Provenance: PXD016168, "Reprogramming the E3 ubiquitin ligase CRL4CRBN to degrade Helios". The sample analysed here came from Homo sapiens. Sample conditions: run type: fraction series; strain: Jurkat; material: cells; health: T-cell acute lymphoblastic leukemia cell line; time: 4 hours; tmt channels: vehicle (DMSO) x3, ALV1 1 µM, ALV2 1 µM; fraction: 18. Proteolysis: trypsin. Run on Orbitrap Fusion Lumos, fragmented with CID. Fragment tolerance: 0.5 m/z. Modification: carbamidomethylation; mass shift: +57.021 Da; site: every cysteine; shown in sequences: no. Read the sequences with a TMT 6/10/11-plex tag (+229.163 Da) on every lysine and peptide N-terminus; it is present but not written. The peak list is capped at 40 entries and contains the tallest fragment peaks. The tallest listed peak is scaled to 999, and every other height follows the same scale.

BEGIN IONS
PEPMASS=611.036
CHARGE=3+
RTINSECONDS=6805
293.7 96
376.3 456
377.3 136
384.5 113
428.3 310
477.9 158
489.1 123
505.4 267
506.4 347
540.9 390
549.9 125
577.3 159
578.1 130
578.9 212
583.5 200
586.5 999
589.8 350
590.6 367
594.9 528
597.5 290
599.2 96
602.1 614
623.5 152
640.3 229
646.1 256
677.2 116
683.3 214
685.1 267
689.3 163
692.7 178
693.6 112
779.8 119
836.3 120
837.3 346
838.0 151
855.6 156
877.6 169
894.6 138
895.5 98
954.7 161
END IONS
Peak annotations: y3++ at 293.7; y1+ at 376.3; y1+ 13C at 377.3; b5++ at 428.3; b6++ at 477.9; y7++ at 489.1; b7++ at 506.4; b8-H2O++ at 540.9; b8++ at 549.9; y3+ at 586.5; b9++ at 623.5; b4+ at 692.7; b5+ at 855.6; y6+ at 877.6; b6+ at 954.7
Suggested sequence: VHILYVGSM[+15.9949]PLK [0.99]
Calculated mass: 1830.0843 Da | Share of listed intensity explained: 41% | Bonds covered: 7 of 11 | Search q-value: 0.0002 | Protein: Exosome complex component CSL4 (EXOSC1, Q9Y3B2) | Location: 85-96 | Taxon: Homo sapiens | Stretches of unproven order: V1-L4, P10-L11